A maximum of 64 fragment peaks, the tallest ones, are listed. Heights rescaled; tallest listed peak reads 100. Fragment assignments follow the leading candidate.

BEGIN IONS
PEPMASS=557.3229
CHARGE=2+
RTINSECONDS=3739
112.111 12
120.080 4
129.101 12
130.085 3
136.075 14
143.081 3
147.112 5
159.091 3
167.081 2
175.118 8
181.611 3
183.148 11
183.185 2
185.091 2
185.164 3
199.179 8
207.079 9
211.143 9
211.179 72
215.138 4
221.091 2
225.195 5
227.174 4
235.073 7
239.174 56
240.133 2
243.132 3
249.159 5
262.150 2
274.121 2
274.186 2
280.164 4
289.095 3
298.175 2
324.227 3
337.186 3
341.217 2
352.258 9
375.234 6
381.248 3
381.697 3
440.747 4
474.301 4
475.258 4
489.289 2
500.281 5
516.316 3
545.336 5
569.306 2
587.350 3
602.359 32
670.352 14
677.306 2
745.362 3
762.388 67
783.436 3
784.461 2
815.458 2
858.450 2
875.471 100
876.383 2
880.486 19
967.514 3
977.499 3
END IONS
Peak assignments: 175.12: y1 +R | 262.15: y2 +S | 375.23: y3 +L | 474.30: y4 +V | 545.34: y5 +A | 602.36: y6 +G | 762.39: y7 +C(cam) | 381.70: y7 2+ | 875.47: y8 +L | 239.17: b2 +(+26)-VL | 352.26: b3 +L | 569.31: b5 +C(cam)G | 745.36: y7-NH3 | 858.45: y8-NH3 | 211.18: a2 | 199.18: internal LL-CO | 227.17: internal LL | 274.12: internal LC(cam) | 289.10: internal C(cam)GA | 341.22: internal GAVL
Candidate: (+26)-VLLC(cam)GAVLSR
Confidence in the match: very likely
Modifications: an acetaldehyde adduct on the N-terminus and carbamidomethylation on C4
Theoretical neutral mass: 1112.6376 Da
Error: -5.7 ppm
Bond coverage: 8 of 9
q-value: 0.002
Observed mass: 1112.631 Da
Stretches of unproven order: V1-L2

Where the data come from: Enzyme: trypsin. Instrument: Orbitrap Fusion Lumos; fragmentation: HCD.